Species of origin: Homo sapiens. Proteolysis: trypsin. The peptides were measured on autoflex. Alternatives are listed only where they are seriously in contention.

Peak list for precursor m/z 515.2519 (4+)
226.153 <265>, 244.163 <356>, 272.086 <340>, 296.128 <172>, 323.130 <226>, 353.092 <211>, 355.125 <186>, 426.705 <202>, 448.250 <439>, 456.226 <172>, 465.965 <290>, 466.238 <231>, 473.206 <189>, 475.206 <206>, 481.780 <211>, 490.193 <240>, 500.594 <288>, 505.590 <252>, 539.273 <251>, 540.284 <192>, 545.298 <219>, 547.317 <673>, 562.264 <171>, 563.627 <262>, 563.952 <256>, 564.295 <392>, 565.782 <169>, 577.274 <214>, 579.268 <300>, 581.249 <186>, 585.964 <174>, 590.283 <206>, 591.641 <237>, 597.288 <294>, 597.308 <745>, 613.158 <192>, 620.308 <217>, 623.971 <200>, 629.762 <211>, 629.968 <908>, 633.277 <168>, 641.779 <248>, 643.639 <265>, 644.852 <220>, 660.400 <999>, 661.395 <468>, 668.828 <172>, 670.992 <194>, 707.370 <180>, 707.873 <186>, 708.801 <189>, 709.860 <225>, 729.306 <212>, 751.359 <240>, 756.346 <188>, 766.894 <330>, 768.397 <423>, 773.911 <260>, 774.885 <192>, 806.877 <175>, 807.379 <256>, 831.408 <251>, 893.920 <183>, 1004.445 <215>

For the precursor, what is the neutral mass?
2056.978 Da, i.e. (m/z − 1.00728) × 4.

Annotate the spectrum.
- 226.15: y2-H2O
- 244.16: y2
- 456.23: b9-H2O^2
- 481.78: y8^2
- 539.27: b6-H2O
- 577.27: y14^3
- 629.97: y16^3
- 641.78: b11^2
- 644.85: y11-H3PO4^2
- 751.36: y12^2
- 766.89: y13-H3PO4^2
- 806.88: y13-H2O^2
- 807.38: y13-NH3^2
- 893.92: y15^2

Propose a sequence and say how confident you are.
GITGVEDKES(ph)WHGKPLPK
P(correct): 0.98